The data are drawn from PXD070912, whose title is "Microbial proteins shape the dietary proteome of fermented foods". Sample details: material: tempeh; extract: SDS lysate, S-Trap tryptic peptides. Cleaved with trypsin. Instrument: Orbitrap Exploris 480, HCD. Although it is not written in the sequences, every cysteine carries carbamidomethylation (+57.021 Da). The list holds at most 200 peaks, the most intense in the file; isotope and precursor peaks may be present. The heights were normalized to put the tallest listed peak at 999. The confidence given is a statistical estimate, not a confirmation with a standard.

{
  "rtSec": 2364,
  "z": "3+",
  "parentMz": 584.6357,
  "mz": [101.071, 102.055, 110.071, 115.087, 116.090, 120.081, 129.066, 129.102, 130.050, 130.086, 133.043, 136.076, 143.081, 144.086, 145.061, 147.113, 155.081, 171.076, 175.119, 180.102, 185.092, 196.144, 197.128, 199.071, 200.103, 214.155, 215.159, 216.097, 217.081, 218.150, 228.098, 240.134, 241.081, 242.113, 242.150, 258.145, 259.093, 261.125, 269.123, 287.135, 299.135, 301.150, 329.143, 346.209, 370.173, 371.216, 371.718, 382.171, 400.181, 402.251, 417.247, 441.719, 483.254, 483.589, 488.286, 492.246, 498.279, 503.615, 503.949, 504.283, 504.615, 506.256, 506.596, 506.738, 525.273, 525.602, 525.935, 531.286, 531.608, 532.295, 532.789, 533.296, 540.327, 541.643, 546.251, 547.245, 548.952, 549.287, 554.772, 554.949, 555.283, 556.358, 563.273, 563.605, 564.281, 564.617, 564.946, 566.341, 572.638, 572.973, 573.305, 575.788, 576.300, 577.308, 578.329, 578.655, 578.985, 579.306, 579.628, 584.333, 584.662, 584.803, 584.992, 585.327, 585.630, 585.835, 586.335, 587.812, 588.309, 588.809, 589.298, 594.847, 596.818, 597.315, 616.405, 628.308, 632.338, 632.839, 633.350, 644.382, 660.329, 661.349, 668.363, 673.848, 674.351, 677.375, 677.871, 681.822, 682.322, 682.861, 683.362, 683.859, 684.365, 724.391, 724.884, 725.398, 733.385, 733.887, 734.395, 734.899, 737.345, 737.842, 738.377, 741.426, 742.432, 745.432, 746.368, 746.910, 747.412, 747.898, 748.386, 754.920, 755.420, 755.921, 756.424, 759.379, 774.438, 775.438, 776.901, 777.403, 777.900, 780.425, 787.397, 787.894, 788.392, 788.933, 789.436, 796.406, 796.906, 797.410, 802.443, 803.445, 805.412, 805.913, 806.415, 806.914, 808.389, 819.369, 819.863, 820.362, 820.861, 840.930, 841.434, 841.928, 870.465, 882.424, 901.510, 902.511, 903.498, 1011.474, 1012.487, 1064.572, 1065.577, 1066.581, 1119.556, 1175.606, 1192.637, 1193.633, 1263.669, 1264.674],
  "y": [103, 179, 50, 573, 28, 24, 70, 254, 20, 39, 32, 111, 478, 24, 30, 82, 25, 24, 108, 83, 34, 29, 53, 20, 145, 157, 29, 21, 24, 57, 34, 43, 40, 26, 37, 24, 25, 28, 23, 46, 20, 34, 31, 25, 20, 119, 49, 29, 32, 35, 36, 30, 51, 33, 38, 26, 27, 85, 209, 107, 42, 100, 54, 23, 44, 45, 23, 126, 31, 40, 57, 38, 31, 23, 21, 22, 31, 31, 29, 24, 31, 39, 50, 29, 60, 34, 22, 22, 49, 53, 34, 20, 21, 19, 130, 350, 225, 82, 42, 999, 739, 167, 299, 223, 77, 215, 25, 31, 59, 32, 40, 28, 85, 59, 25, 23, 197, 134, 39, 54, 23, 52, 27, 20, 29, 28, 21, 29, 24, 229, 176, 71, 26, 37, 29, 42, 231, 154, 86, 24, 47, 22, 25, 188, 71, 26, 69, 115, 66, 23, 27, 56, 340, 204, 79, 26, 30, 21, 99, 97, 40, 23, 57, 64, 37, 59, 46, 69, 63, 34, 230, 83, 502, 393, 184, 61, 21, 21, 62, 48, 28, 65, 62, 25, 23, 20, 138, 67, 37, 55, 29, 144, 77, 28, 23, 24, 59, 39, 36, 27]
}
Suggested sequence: AAGSTTAQYVGEKAAQAK (99%)
Calculated mass: 1750.8850 Da; Order taken from the database: G11-K13
Labelled peaks: 101.071 [immonium Q]; 102.055 [immonium E]; 115.087 [a(2)]; 116.090 [a(2)+i]; 129.066 [internal AG]; 129.102 [y(1)-H2O]; 130.086 [y(1)-NH3]; 136.076 [immonium Y]; 143.081 [b(2)]; 144.086 [b(2)+i]; 145.061 [internal GS]; 147.113 [y(1)]; 200.103 [b(3)]; 216.097 [internal AGS]; 218.150 [y(2)]; 240.134 [internal EK-H2O]; 258.145 [internal EK]; 269.123 [b(4)-H2O]; 287.135 [b(4)]; 301.150 [internal TAQ]; 346.209 [y(3)]; 370.173 [b(5)-H2O]; 417.247 [y(4)]; 488.286 [y(5)]; 532.789 [y(10)²⁺]; 533.296 [y(10)²⁺+i]; 587.812 [y(11)-H2O²⁺]; 588.309 [y(11)-NH3²⁺]; 588.809 [y(11)-NH3²⁺+i]; 596.818 [y(11)²⁺]; 597.315 [y(11)²⁺+i]; 632.338 [y(12)²⁺]; 632.839 [y(12)²⁺+i]; 674.351 [y(13)-NH3²⁺]; 682.861 [y(13)²⁺]; 683.362 [y(13)²⁺+i]; 683.859 [y(13)²⁺+2i]; 684.365 [y(13)²⁺+3i]; 733.385 [y(14)²⁺]; 733.887 [y(14)²⁺+i]; 734.395 [y(14)²⁺+2i]; 734.899 [y(14)²⁺+3i]; 776.901 [y(15)²⁺]; 777.403 [y(15)²⁺+i]; 777.900 [y(15)²⁺+2i]; 796.406 [y(16)-H2O²⁺]; 796.906 [y(16)-H2O²⁺+i]; 797.410 [y(16)-H2O²⁺+2i]; 802.443 [y(8)]; 803.445 [y(8)+i]; 805.412 [y(16)²⁺]; 805.913 [y(16)²⁺+i]; 806.415 [y(16)²⁺+2i]; 806.914 [y(16)²⁺+3i]; 840.930 [y(17)²⁺]; 841.434 [y(17)²⁺+i]; 901.510 [y(9)]; 902.511 [y(9)+i]; 1064.572 [y(10)]; 1065.577 [y(10)+i]; 1066.581 [y(10)+2i]; 1175.606 [y(11)-NH3]; 1192.637 [y(11)]; 1193.633 [y(11)+i]; 1263.669 [y(12)]; 1264.674 [y(12)+i]